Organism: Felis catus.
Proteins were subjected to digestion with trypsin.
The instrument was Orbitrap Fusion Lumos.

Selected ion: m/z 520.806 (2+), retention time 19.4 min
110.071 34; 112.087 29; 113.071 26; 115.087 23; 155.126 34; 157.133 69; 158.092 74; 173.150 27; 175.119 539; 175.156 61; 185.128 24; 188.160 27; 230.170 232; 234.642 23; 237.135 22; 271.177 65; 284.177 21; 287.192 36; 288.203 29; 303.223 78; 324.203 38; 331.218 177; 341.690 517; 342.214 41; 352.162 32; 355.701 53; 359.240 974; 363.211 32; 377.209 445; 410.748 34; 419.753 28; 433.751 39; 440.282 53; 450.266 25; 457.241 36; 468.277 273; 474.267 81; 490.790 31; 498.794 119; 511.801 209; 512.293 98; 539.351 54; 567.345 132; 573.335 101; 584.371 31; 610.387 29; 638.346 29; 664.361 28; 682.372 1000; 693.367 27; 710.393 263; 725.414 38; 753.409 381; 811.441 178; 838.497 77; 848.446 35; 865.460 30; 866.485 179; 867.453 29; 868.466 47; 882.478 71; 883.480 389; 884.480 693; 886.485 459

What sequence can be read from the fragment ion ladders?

The neutral mass calculated from the precursor m/z 520.806 and charge 2+ is 1039.597 Da.

y series, read from the C-terminus, starting from water plus a proton (19.018):
y1 175.119: +156.101 = R
y2 288.203: +113.084 = L/I
y3 359.240: +71.037 = A
y4 474.267: +115.027 = D
y5 573.335: +99.068 = V
y6 710.393: +137.058 = H
The gap from the last y ion to the whole peptide (MH+) is 330.21, which corresponds to T with the terminal +229.16

In the b series, reading runs from the N-terminus and begins at a proton (1.007):
b1 331.218: +330.211 = T with the terminal +229.16
b2 468.277: +137.059 = H
b3 567.345: +99.068 = V
b4 682.372: +115.027 = D
b5 753.409: +71.037 = A
Whole peptide (MH+, less water) minus the last b ion: 269.19 = a gap (could be L/I + R, in either order)

The peptide comes out as (tmt)-THVDALR, calculated mass 1039.598 Da. The mass differences alone cannot distinguish L from I.

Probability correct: 99%
Annotation: 175.12: y1 +R; 288.20: y2 +L; 359.24: y3 +A; 474.27: y4 +D; 573.34: y5 +V; 710.39: y6 +H; 355.70: y6(2+); 331.22: b1 +(tmt)-T; 468.28: b2 +H; 567.35: b3 +V; 682.37: b4 +D; 341.69: b4(2+); 753.41: b5 +A; 377.21: b5(2+); 433.75: b6(2+) +L; 158.09: y1-NH3; 271.18: y2-NH3; 342.21: y3-NH3; 457.24: y4-NH3; 693.37: y6-NH3; 450.27: b2-H2O; 664.36: b4-H2O; 303.22: a1; 440.28: a2; 539.35: a3; 725.41: a5; 511.80: parent-H2O(2+); 512.29: parent-NH3(2+); 157.13: int(AL-CO); 185.13: int(AL); 237.14: int(HV); 352.16: int(HVD); 110.07: imm H; 112.09: imm R-NH3; 230.17: whole tag